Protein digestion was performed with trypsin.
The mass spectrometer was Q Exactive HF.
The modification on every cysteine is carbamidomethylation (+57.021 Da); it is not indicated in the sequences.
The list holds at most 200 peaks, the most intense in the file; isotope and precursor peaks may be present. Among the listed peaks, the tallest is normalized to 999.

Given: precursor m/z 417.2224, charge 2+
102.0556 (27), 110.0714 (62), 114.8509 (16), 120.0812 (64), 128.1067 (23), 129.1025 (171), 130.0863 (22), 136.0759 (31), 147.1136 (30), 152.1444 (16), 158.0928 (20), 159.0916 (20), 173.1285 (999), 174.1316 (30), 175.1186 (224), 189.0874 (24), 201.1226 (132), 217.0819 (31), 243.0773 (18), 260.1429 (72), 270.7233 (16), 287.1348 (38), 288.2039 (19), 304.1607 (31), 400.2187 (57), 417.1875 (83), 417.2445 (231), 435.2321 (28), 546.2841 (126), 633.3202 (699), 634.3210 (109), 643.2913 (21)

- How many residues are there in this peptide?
  Peptide length = 7 residues.

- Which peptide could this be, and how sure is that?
  SLSEIER
Conf.: 0.90

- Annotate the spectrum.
  173.13 -> a2 | 633.32 -> y5 | 175.12 -> y1 | 201.12 -> b2 | 546.28 -> y4 | 634.32 -> y5+i | 400.22 -> y3-17 | 287.13 -> y2-17 | 217.08 -> int SE | 304.16 -> y2 | 174.13 -> a2+i | 102.06 -> immonium E | 189.09 -> int SE-28 | 158.09 -> y1-17